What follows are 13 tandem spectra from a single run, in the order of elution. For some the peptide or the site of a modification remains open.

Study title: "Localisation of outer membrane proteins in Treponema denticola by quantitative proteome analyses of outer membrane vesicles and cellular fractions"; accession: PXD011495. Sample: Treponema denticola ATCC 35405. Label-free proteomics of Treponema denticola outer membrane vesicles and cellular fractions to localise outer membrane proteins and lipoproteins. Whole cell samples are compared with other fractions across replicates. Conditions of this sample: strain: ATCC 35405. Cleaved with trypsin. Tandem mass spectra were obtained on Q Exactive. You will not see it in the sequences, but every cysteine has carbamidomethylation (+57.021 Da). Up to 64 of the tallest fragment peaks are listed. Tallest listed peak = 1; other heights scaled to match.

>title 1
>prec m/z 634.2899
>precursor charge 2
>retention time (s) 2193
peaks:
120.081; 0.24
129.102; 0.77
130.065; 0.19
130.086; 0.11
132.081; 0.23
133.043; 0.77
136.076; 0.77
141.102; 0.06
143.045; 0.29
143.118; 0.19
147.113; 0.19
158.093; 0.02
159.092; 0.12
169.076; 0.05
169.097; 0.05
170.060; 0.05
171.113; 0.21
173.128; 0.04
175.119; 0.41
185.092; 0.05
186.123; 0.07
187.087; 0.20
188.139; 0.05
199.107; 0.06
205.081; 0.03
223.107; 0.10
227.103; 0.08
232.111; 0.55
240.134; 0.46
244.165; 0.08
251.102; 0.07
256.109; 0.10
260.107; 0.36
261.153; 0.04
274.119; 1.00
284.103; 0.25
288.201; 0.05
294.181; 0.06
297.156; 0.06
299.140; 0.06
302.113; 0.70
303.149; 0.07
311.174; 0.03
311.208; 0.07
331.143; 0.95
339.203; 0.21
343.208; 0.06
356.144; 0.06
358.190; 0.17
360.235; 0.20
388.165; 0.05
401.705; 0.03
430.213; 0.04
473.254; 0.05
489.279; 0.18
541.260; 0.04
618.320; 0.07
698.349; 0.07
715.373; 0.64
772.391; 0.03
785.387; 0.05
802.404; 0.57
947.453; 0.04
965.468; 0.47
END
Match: DWYSPEEGKR via the M+1 peak
Reliability: secure
Neutral mass: 1266.565 Da (M+1 peak)
Interpreted peaks: imm. Y = 136.076, y1-17 = 158.093, imm. W = 159.092, y1 = 175.119, internal-SP = 185.092, internal-GK = 186.123, internal-PE-28 = 199.107, internal-YS-28 = 223.107, internal-PE = 227.103, internal-YS = 251.102, a2 = 274.119, b2-18 = 284.103, b2 = 302.113, y3-17 = 343.208, internal-PEE = 356.144, y6(2+) = 358.190, y3 = 360.235, y7(2+) = 401.705, y4 = 489.279, internal-PEEGK = 541.260, y5 = 618.320, y6-17 = 698.349, y6 = 715.373, y7 = 802.404, y8-18 = 947.453, y8 = 965.468

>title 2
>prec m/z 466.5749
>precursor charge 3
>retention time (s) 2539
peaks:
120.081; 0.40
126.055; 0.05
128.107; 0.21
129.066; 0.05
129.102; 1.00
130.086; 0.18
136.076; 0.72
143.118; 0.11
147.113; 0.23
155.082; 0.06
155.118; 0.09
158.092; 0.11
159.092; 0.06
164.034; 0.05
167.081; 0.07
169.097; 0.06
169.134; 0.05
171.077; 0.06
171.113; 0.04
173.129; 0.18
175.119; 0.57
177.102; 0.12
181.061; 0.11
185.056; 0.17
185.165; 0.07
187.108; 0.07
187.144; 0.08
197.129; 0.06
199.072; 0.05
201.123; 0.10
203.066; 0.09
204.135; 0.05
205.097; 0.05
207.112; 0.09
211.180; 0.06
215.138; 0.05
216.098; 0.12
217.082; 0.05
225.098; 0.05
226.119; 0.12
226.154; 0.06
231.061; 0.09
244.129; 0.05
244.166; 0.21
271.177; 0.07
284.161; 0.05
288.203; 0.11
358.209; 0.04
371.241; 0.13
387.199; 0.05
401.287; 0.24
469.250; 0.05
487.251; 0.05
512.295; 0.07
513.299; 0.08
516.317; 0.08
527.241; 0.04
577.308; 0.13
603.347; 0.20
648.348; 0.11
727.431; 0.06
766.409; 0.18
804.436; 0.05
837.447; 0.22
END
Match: SQTDKAYSDILR via the M+1 peak
Reliability: secure
Neutral mass: 1396.703 Da (M+1 peak)
Interpreted peaks: imm. Y = 136.076, y1-17 = 158.092, y1 = 175.119, b2-17 = 199.072, b2 = 216.098, y2-17 = 271.177, y2 = 288.203, y3 = 401.287, y4 = 516.317, y5 = 603.347, y6 = 766.409, y7 = 837.447

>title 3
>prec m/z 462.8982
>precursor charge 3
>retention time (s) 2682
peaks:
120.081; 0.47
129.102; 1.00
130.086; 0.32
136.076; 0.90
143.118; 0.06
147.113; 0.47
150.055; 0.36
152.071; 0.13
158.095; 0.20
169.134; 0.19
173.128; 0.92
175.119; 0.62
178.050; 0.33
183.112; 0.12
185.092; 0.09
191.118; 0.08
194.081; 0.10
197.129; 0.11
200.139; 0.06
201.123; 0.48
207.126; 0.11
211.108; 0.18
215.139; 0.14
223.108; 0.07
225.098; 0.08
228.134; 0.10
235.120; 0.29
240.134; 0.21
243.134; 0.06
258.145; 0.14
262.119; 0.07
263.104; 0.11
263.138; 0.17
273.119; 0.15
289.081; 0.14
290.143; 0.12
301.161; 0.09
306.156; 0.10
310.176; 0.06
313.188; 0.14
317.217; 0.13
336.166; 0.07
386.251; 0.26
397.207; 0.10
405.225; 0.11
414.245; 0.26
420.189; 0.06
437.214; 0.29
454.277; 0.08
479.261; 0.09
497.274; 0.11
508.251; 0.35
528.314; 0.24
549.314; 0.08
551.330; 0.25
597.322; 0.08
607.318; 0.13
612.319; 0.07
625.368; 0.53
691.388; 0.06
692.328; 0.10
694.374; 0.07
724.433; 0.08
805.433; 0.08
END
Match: LEKEYDVAFDR via the M+2 peak
Reliability: secure
Neutral mass: 1385.673 Da (M+2 peak)
Interpreted peaks: imm. F = 120.081, imm. Y = 136.076, y1-17 = 158.095, y1 = 175.119, a2 = 215.139, b2 = 243.134, y2-17 = 273.119, y2 = 290.143, y3-17 = 420.189, y3 = 437.214, y4 = 508.251, y5 = 607.318

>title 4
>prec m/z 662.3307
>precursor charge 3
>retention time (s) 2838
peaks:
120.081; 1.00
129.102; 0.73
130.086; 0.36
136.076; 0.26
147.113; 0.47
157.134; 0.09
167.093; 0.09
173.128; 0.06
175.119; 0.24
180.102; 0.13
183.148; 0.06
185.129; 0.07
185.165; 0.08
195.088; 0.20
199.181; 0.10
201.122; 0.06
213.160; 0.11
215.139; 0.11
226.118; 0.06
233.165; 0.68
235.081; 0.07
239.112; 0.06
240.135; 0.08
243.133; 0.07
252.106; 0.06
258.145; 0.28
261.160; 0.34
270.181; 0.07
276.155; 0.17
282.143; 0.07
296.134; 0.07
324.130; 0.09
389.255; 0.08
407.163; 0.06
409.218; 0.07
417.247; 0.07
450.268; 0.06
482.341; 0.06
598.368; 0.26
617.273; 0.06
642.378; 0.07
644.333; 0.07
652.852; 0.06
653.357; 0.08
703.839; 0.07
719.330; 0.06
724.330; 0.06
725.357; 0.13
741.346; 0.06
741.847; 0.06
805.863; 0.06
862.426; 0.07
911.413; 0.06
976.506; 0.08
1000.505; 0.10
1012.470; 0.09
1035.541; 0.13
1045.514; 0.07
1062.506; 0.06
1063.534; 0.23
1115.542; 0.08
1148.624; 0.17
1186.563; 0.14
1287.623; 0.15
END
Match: FLIEGHTADLNRPEDEK via the M+1 peak
Reliability: secure
Neutral mass: 1983.970 Da (M+1 peak)
Interpreted peaks: imm. F = 120.081, y1-18 = 129.102, y1-17 = 130.086, y1 = 147.113, internal-GH-28 = 167.093, internal-GH = 195.088, internal-IE-28 = 215.139, a2 = 233.165, internal-HT = 239.112, internal-IE = 243.133, y4-17(2+) = 252.106, y2-18 = 258.145, b2 = 261.160, y2 = 276.155, internal-GHT = 296.134, internal-EGH = 324.130, y5 = 617.273, y12-18(2+) = 703.839, y13(2+) = 741.346, y13(2+)+i = 741.847, y14(2+) = 805.863, y15(2+) = 862.426, y8 = 1000.505, y9 = 1115.542, y10 = 1186.563, y11 = 1287.623

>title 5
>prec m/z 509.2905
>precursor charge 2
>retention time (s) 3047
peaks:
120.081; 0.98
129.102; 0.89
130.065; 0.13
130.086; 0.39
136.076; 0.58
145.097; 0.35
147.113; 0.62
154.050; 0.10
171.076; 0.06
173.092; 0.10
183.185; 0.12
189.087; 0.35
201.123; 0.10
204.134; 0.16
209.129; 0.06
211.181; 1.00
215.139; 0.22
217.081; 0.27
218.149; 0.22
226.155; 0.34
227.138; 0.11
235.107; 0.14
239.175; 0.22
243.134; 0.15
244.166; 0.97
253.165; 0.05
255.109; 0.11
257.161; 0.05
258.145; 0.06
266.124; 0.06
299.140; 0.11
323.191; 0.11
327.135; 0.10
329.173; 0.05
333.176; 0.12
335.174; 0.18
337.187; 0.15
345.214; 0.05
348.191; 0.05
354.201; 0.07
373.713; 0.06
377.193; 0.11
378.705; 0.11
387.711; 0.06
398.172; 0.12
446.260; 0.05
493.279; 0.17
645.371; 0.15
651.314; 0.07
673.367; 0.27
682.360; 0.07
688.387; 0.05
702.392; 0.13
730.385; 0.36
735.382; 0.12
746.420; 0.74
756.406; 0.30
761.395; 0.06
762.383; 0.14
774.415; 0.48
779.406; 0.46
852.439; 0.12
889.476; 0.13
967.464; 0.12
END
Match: (+26)-VLDRYTPK
Reliability: favoured
Neutral mass: 1016.566 Da
Interpreted peaks: y1-18 = 129.102, y1-17 = 130.086, imm. Y = 136.076, y1 = 147.113, a2 = 211.181, y2-18 = 226.155, y2-17 = 227.138, b2 = 239.175, y2 = 244.166, b5(2+) = 337.187, y3 = 345.214, b3 = 354.201, b6-18(2+) = 378.705, b6(2+) = 387.711, b4-17 = 493.279, a5 = 645.371, b5 = 673.367, a6 = 746.420, b6-18 = 756.406, y6-18 = 761.395, y6-17 = 762.383, b6 = 774.415, y6 = 779.406

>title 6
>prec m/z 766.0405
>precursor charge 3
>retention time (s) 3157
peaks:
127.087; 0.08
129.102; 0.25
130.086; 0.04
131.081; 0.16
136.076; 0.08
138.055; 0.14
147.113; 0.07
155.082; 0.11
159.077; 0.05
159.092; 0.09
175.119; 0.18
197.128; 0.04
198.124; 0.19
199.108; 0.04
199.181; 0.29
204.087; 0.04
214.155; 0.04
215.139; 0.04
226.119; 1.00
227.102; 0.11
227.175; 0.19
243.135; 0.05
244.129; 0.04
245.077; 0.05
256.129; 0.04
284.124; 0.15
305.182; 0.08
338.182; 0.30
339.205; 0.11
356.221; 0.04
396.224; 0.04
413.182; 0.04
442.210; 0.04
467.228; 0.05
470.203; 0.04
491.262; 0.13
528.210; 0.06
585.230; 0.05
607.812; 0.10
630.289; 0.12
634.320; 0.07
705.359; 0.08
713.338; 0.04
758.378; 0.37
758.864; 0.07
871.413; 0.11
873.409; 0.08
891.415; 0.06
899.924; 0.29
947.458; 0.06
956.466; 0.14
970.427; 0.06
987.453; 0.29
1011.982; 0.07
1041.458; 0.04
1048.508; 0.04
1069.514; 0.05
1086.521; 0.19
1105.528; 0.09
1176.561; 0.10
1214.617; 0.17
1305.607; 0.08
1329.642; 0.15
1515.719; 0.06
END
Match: SAPQIGPEWDKVNDKYEYR via the M+1 peak
Reliability: secure
Neutral mass: 2295.100 Da (M+1 peak)
Interpreted peaks: internal-GP-28 = 127.087, a2 = 131.081, imm. Y = 136.076, internal-GP = 155.082, b2 = 159.077, imm. W = 159.092, y1 = 175.119, internal-PQ-28 = 198.124, internal-PE-28 = 199.108, internal-PQ = 226.119, internal-PE = 227.102, internal-DK = 244.129, b3 = 256.129, internal-GPE = 284.124, y2 = 338.182, internal-PQI = 339.205, internal-PQIG = 396.224, internal-PEW = 413.182, y3 = 467.228, internal-GPEW = 470.203, internal-PEWD = 528.210, y9(2+) = 607.812, y4 = 630.289, b7-17 = 634.320, y5 = 758.378, y13(2+) = 871.413, y6 = 873.409, y14-17(2+) = 891.415, y14(2+) = 899.924, y15-18(2+) = 947.458, y15(2+) = 956.466, y7-17 = 970.427, y7 = 987.453, y16-17(2+) = 1011.982, y8 = 1086.521, y9 = 1214.617, y10 = 1329.642, y11 = 1515.719

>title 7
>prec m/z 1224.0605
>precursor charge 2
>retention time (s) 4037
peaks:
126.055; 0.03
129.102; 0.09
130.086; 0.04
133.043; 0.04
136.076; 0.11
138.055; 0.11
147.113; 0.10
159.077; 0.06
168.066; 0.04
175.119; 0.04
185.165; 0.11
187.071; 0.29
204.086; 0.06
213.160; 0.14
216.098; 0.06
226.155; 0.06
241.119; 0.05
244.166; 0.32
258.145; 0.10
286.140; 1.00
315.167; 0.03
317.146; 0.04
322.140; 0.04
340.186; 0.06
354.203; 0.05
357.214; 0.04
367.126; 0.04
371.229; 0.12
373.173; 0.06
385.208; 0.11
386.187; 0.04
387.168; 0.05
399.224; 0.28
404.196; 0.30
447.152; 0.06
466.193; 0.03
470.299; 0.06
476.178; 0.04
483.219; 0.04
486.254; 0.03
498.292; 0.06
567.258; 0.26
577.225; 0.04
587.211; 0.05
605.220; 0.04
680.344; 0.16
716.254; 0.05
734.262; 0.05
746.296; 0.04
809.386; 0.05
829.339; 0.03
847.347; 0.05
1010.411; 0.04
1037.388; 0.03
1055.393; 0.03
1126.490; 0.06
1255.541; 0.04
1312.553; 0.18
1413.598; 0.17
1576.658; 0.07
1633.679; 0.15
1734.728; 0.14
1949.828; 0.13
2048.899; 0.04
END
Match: GEVIVSQTGYTGED(-h2o)GYEIYCPK
Reliability: probable
Mass error: +2.7 ppm
Neutral mass: 2446.106 Da
Interpreted peaks: y1-18 = 129.102, y1-17 = 130.086, imm. C(cam) = 133.043, imm. Y = 136.076, y1 = 147.113, a2 = 159.077, internal-VI-28 = 185.165, b2 = 187.071, internal-VI = 213.160, internal-SQ = 216.098, y2-18 = 226.155, y2 = 244.166, a3 = 258.145, b3 = 286.140, internal-VSQ = 315.167, internal-SQT = 317.146, internal-TGY = 322.140, a4 = 371.229, y3-18 = 386.187, y3-17 = 387.168, b4 = 399.224, y3 = 404.196, internal-ED(-h2o)GY = 447.152, a5 = 470.299, b5 = 498.292, y4 = 567.258, y5 = 680.344, y6 = 809.386, y9 = 1126.490, y10 = 1255.541, y11 = 1312.553, y12 = 1413.598, y13 = 1576.658, y14 = 1633.679, y15 = 1734.728, y17 = 1949.828, y18 = 2048.899

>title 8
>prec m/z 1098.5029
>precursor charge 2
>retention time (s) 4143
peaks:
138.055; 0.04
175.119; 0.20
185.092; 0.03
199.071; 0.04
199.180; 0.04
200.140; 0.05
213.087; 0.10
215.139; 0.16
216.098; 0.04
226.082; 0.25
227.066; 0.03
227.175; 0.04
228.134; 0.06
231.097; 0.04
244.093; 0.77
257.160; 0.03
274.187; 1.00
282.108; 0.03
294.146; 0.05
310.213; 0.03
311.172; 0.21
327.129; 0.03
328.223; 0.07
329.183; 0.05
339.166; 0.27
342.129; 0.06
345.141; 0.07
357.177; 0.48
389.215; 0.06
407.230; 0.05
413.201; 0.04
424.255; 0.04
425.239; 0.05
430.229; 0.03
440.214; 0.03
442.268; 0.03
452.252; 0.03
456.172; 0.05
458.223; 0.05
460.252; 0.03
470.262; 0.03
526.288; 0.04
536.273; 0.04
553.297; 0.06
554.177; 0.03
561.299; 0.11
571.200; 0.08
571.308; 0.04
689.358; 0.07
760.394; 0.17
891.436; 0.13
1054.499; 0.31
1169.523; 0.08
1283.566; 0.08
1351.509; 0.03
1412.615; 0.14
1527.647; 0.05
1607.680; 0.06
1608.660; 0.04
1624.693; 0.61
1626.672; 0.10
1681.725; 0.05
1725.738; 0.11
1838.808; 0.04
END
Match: ENLLTPDENDYMAQTADVR via the M+1 peak
Reliability: secure
Neutral mass: 2194.991 Da (M+1 peak)
Interpreted peaks: y1 = 175.119, internal-PD-28 = 185.092, internal-LL-28 = 199.180, internal-NL-28 = 200.140, internal-PD = 213.087, internal-LT = 215.139, a2 = 216.098, b2-18 = 226.082, b2-17 = 227.066, internal-LL = 227.175, internal-NL = 228.134, b2 = 244.093, y2-17 = 257.160, y2 = 274.187, internal-LLT-18 = 310.213, internal-LLT = 328.223, a3 = 329.183, b3-18 = 339.166, internal-PDE = 342.129, b3 = 357.177, y3 = 389.215, a4 = 442.268, b4-18 = 452.252, internal-PDEN = 456.172, y4 = 460.252, b4 = 470.262, b5-18 = 553.297, y5 = 561.299, internal-PDEND = 571.200, b5 = 571.308, y6 = 689.358, y7 = 760.394, y8 = 891.436, y9 = 1054.499, y10 = 1169.523, y11 = 1283.566, y12 = 1412.615, y13 = 1527.647, y14 = 1624.693, y15 = 1725.738, y16 = 1838.808

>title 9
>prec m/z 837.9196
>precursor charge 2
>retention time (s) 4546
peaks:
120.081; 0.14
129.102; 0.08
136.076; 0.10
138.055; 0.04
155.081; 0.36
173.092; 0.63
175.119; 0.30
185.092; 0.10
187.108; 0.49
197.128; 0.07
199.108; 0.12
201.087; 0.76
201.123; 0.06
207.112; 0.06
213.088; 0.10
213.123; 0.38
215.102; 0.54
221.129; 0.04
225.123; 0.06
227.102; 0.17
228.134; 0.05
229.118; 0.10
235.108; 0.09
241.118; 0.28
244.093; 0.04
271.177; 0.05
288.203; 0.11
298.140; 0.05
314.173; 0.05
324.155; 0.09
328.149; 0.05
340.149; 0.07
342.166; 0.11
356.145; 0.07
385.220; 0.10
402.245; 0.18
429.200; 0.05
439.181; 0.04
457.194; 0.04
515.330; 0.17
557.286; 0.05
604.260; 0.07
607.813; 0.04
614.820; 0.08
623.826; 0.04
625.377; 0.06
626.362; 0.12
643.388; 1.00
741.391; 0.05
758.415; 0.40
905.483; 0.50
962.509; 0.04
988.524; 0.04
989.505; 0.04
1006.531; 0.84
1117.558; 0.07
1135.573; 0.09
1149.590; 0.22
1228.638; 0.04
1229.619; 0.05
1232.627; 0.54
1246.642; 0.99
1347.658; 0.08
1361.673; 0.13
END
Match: AEIDPE(me)TFDQLNIR
Reliability: probable
Mass error: -0.8 ppm
Neutral mass: 1673.825 Da
Interpreted peaks: imm. F = 120.081, a2 = 173.092, y1 = 175.119, internal-DP-28 = 185.092, b2 = 201.087, internal-ID-28 = 201.123, internal-DP = 213.088, internal-PE(me)-28 = 213.123, internal-LN = 228.134, internal-ID = 229.118, internal-PE(me) = 241.118, internal-DQ = 244.093, y2-17 = 271.177, y2 = 288.203, b3 = 314.173, internal-PE(me)T-18 = 324.155, internal-PE(me)T = 342.166, internal-DPE(me) = 356.145, y3-17 = 385.220, y3 = 402.245, b4 = 429.200, internal-DPE(me)T = 457.194, y4 = 515.330, internal-PE(me)TFD = 604.260, y10-18(2+) = 614.820, y10(2+) = 623.826, y5-17 = 626.362, y5 = 643.388, y6-17 = 741.391, y6 = 758.415, y7 = 905.483, y8-18 = 988.524, y8-17 = 989.505, y8 = 1006.531, y9 = 1149.590, y10-18 = 1228.638, y10-17 = 1229.619, y10 = 1246.642, y11 = 1361.673

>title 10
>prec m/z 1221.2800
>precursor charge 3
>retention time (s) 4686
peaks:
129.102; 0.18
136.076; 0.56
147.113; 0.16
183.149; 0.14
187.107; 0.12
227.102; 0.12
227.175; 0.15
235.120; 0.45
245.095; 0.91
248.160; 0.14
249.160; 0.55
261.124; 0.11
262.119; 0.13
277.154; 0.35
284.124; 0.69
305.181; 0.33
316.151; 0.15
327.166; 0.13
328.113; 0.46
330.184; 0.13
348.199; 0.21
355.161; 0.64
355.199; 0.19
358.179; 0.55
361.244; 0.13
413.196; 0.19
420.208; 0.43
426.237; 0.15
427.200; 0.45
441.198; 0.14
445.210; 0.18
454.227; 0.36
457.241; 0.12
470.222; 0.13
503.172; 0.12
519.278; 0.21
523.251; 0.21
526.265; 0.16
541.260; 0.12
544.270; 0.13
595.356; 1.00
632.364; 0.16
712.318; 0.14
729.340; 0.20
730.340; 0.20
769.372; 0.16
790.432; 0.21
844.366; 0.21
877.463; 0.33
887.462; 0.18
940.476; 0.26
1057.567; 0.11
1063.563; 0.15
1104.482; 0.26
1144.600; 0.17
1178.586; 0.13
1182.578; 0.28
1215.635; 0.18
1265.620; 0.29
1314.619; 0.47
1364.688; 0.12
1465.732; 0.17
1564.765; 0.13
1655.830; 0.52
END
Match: IYANDSDLLAISNAPM(ox)LSVPDDIASGIYEPHITK via the M+2 peak
Reliability: probable
Neutral mass: 3660.818 Da (M+2 peak)
Interpreted peaks: y1-18 = 129.102, imm. Y = 136.076, y1 = 147.113, y2 = 248.160, a2 = 249.160, b2 = 277.154, internal-SDL = 316.151, internal-PDD = 328.113, b3-18 = 330.184, internal-PM(ox)L = 358.179, y3 = 361.244, internal-PDDI = 441.198, b4-17 = 445.210, y5 = 595.356, y7 = 887.462, y9 = 1057.567, y10 = 1144.600, y11 = 1215.635, y15 = 1655.830
Probable co-eluting peptide: SASEPEKDPYPIPADAVSVEITVSDSVSGTLVDGTK (3+, m/z 1220.94): y3 = 305.181, y4 = 420.208, y5 = 519.278, y6 = 632.364, b7 = 729.340, y8 = 790.432, b8 = 844.366, y9 = 877.463, y11 = 1063.563, b10 = 1104.482, y12 = 1178.586, y13 = 1265.620, b12 = 1314.619, y14 = 1364.688, y15 = 1465.732

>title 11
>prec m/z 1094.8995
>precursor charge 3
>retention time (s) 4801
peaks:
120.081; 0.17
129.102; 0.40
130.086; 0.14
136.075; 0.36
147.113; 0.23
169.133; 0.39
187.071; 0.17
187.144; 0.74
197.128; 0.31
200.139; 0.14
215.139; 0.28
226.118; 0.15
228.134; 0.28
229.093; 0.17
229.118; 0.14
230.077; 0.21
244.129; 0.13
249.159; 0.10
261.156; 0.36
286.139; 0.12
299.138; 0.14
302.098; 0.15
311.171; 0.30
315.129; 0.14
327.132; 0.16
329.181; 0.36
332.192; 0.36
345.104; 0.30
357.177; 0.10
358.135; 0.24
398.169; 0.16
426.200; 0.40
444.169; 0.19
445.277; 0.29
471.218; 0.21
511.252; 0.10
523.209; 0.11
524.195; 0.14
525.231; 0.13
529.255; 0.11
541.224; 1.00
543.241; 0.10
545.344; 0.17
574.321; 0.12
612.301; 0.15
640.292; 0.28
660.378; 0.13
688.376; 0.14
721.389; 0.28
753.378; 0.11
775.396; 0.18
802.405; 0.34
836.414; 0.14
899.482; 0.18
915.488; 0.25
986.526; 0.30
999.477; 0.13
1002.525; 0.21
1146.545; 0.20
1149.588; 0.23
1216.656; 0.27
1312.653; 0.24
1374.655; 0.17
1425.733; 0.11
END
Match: TINLDDKVFGLPVNDDVIYYAINNELANK via the M+2 peak
Reliability: secure
Neutral mass: 3281.677 Da (M+2 peak)
Interpreted peaks: imm. F = 120.081, y1-18 = 129.102, y1-17 = 130.086, imm. Y = 136.075, y1 = 147.113, a2 = 187.144, b2-18 = 197.128, internal-IN-28 = 200.139, b2 = 215.139, internal-IN = 228.134, internal-NN = 229.093, internal-LD = 229.118, internal-ND = 230.077, y2-17 = 244.129, y2 = 261.156, internal-YY-28 = 299.138, b3-18 = 311.171, internal-YY = 327.132, b3 = 329.181, y3 = 332.192, internal-NDD = 345.104, internal-NEL = 357.177, internal-NNE = 358.135, internal-YYA = 398.169, internal-PVND = 426.200, internal-VNDD = 444.169, y4 = 445.277, internal-INNE = 471.218, internal-IYYA = 511.252, internal-PVNDD = 541.224, y5 = 574.321, internal-PVNDDV = 640.292, y7 = 802.405, b8 = 899.482, y8 = 915.488, y9 = 986.526, y10 = 1149.588, b11 = 1216.656, y11 = 1312.653, y12 = 1425.733

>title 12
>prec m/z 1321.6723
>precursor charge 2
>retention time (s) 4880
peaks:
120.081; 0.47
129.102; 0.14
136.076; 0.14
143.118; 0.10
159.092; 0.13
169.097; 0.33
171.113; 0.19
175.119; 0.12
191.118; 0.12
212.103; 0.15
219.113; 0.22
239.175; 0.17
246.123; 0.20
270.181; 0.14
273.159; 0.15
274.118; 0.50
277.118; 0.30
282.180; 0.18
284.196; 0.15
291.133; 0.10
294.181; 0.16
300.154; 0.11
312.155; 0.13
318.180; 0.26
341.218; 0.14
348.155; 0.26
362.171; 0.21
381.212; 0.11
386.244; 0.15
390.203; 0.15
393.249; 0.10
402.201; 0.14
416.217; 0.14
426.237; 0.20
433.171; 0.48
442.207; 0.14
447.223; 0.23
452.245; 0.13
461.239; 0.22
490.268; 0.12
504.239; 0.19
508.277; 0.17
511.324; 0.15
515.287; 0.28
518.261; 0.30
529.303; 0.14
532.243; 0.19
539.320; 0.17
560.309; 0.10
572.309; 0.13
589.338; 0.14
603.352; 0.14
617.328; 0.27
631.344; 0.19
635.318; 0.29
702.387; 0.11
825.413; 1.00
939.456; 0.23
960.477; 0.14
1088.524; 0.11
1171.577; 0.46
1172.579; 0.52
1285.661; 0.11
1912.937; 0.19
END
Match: VAFELGIPAISGLYEE(me)NPGYDVFK
Reliability: outside chance
Next best: VAFELGIPAISGLYE(me)ENPGYDVFK - outside chance
Positional isomers that this scan does not fully resolve.
Neutral mass: 2641.330 Da
Interpreted peaks (best match): imm. F = 120.081, y1-18 = 129.102, imm. Y = 136.076, a2 = 143.118, b2 = 171.113, internal-IPA = 282.180, internal-LGI = 284.196, y2 = 294.181, internal-ELG = 300.154, b3 = 318.180, internal-AFE = 348.155, internal-DVF = 362.171, internal-FEL = 390.203, y3 = 393.249, internal-PAISG = 426.237, internal-PGYD = 433.171, b4 = 447.223, internal-AFEL = 461.239, y4-18 = 490.268, y4 = 508.277, internal-PGYDV = 532.243, internal-PAISGL = 539.320, b5 = 560.309, a6 = 589.338, b6 = 617.328, y7 = 825.413, y8 = 939.456, y17 = 1912.937

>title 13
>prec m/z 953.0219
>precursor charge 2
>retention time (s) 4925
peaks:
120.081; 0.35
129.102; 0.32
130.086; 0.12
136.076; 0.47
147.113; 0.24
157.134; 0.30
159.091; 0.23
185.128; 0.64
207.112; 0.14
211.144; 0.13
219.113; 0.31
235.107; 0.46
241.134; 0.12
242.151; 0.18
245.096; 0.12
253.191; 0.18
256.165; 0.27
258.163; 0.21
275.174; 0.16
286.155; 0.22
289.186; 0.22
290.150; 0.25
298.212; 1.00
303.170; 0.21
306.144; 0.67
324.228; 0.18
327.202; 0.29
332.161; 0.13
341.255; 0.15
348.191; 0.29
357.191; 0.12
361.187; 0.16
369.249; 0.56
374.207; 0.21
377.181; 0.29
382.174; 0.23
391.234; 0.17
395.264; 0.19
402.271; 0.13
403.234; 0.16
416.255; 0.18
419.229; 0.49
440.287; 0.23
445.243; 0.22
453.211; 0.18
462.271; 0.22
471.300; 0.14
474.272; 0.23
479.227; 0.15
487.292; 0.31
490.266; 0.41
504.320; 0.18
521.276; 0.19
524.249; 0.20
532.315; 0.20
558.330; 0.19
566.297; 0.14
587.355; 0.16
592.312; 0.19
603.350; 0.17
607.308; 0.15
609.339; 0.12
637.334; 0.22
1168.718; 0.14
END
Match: IASRIVEQ(deam)RAAAAFSNAK via the M+1 peak
Reliability: uncertain
Neutral mass: 1904.029 Da (M+1 peak)
Interpreted peaks: imm. F = 120.081, y1-18 = 129.102, y1-17 = 130.086, y1 = 147.113, a2 = 157.134, b2 = 185.128, y4 = 419.229, y5 = 566.297, y6 = 637.334